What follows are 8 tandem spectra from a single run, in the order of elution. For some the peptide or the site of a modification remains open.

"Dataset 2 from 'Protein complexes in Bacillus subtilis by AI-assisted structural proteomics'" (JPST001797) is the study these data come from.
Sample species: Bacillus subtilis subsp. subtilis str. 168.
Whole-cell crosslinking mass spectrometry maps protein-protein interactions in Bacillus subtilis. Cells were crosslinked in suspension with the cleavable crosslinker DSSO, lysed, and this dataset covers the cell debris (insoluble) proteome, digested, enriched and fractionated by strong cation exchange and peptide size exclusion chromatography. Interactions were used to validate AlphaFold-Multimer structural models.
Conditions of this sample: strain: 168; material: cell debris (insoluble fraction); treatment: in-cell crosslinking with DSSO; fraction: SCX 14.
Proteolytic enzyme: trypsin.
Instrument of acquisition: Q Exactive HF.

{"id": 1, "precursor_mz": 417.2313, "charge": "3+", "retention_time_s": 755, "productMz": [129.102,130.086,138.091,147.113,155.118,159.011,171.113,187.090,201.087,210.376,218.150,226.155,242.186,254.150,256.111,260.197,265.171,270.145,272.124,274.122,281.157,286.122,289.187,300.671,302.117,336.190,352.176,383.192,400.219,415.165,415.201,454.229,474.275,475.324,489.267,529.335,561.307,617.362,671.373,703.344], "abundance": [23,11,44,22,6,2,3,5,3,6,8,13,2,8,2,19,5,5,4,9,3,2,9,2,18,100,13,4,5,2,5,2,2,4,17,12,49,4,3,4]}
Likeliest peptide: none found

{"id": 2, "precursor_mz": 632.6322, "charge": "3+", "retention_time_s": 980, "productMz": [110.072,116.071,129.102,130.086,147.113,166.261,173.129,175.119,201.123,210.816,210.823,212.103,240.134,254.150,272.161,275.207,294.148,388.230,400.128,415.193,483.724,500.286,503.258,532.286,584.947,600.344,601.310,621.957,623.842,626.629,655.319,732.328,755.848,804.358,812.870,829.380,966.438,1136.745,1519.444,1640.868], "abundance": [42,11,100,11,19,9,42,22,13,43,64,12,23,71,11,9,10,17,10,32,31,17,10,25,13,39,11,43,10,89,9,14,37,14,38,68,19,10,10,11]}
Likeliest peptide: not identified

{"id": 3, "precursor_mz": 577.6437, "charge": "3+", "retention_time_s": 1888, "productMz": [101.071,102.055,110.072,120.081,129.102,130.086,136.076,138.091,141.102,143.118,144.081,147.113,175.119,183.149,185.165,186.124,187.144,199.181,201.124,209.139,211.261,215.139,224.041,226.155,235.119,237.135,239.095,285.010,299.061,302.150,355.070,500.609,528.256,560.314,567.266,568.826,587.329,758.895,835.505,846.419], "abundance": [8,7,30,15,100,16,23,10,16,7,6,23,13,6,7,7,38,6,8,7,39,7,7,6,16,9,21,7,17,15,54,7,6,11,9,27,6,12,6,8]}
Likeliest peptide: TLKDLEGKVDEEQVK [low, 60%]
Matched peaks: 147.113: y1+, 846.419: y7+, 758.895: y13++, 215.139: b2+, 129.102: y1-H2O+, 130.086: y1-NH3+, 187.144: a2+, 101.071: Imm-Q, 102.055: Imm-E

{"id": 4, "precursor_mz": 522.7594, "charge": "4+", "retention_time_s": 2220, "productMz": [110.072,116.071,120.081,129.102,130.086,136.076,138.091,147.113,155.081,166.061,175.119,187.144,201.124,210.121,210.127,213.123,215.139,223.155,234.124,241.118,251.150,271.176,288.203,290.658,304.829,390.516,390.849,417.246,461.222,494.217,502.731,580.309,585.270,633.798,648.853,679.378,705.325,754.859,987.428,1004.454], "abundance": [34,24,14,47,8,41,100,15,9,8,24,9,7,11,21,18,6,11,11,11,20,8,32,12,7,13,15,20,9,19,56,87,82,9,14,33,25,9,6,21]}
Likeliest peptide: no peptide assigned

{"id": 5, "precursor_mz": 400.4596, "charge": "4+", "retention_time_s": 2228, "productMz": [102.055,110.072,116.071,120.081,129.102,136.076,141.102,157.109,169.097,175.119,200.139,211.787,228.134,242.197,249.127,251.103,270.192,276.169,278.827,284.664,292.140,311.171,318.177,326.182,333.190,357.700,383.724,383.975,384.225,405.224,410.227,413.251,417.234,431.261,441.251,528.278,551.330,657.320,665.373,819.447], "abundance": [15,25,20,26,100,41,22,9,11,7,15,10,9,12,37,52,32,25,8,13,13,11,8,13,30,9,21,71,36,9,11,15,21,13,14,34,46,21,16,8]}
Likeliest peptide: no confident match

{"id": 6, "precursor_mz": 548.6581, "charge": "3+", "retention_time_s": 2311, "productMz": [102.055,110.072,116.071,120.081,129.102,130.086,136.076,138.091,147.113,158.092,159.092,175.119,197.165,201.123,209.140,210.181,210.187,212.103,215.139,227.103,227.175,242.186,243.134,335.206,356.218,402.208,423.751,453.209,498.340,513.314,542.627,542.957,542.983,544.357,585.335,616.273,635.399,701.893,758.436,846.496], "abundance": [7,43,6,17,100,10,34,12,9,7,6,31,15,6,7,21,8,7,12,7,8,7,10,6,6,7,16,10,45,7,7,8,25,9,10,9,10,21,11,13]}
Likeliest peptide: unassigned

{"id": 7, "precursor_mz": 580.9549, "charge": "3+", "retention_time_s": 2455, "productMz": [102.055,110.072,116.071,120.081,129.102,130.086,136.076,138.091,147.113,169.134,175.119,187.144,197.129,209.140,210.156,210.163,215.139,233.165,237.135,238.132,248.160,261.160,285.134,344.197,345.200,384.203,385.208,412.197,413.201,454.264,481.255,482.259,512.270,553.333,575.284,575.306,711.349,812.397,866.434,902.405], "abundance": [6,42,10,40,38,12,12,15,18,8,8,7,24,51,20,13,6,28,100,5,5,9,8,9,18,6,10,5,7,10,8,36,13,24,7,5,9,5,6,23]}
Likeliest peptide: KVDEITNETMGQFTK [fairly high, 85%]
Monoisotopic mass: 1739.8400 Da; Error: +1.6 ppm; Species: Bacillus subtilis
Matched peaks: 147.113: y1+, 248.160: y2+, 711.349: y6+, 812.397: y7+, 129.102: y1-H2O+, 130.086: y1-NH3+, 116.071: y2-NH3++, 210.163: b2-H2O+, 575.284: precursor-NH3+++, 102.055: Imm-E, 120.081: Imm-F

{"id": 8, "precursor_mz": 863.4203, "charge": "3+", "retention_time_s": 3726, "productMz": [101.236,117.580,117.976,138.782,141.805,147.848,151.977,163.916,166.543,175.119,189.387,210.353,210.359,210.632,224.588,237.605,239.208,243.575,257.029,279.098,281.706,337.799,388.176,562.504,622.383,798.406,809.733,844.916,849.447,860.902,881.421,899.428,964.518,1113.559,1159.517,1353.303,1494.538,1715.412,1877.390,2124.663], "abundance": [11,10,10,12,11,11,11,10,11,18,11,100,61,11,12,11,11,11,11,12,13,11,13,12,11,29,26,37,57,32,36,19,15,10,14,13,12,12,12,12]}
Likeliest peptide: not identified